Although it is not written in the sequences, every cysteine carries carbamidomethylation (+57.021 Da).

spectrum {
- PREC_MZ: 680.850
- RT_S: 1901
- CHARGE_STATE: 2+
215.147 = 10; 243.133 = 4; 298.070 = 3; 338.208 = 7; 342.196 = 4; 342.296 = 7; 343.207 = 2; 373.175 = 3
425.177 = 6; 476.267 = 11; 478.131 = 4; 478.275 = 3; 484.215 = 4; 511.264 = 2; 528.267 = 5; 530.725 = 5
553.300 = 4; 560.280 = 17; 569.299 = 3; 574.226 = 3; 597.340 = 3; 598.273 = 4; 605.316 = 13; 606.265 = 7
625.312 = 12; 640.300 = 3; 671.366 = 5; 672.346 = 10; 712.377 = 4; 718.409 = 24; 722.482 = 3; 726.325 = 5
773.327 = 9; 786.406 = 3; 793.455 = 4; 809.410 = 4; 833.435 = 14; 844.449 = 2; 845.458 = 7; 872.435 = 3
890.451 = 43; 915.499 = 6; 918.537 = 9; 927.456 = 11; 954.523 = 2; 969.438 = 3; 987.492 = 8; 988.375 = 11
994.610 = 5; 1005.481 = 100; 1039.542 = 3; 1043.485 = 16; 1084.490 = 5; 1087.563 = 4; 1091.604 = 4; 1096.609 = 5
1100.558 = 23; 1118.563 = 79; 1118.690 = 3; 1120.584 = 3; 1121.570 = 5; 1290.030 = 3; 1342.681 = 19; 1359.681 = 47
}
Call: ELLDGDLESELK (confident)
Molecular formula: C58H97N13O24; Theoretical neutral mass: 1359.6769 Da; Bonds covered: 7 of 11; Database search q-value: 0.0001; Order not shown by the fragments: E1-L2, S9-K12
Peak assignments: b(2) at 243.133; b(3)-H2O at 338.208; y(4) at 476.267; b(5) at 528.267; y(5) at 605.316; y(6) at 718.409; y(7) at 833.435; y(8)-H2O at 872.435; y(8) at 890.451; y(9) at 1005.481; y(10)-H2O at 1100.558; y(10) at 1118.563

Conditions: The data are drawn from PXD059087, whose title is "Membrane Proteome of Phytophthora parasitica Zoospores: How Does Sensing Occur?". The origin of the sample is Phytophthora nicotianae. The peptides result from digestion with trypsin. Instrument for these spectra: timsTOF Pro.